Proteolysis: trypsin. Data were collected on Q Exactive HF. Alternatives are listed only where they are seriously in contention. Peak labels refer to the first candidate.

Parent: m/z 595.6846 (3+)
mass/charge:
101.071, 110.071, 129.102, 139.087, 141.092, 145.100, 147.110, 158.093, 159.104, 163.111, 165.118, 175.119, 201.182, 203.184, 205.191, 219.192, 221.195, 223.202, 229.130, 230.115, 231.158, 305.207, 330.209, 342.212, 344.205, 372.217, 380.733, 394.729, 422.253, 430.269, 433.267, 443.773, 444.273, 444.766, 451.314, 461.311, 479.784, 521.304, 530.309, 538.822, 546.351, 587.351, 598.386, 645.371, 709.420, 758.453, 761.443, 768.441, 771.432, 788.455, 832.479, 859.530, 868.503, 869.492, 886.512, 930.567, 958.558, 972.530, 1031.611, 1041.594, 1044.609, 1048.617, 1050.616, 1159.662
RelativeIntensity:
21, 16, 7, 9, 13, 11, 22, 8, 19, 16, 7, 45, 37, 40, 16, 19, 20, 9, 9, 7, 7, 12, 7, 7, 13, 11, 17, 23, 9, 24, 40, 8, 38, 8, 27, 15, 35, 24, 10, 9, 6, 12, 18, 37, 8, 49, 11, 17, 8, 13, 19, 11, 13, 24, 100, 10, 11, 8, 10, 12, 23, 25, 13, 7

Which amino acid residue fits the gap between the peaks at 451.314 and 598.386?
A difference of 147.072 is observed; it matches phenylalanine (F), residue mass 147.068.

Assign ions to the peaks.
101.071: imm(Q)
231.158: b1^2+
344.205: b3^2+
394.729: b4^2+
444.273: b5^2+
451.314: y1
461.311: b1
479.784: b6^2+
521.304: b7-H2O^2+
530.309: b7^2+
598.386: y2
709.420: y3-NH3
771.432: b4-NH3
788.455: b4
930.567: a6
958.558: b6
1041.594: b7-H2O

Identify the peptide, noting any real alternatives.
[iTRAQ8plex]-RPETVATQFK[iTRAQ8plex]
Match probability: 99%

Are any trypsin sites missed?
None were missed.

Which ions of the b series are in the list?
b1, b3, b4, b5, b6 and b7.

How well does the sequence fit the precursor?
The calculated m/z equals 595.6875; accordingly, the error equals -4.8 ppm.

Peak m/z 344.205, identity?
The peak at m/z 344.205 comes from b3^2+, that is, the first 3 residues (RPE), charge 2+.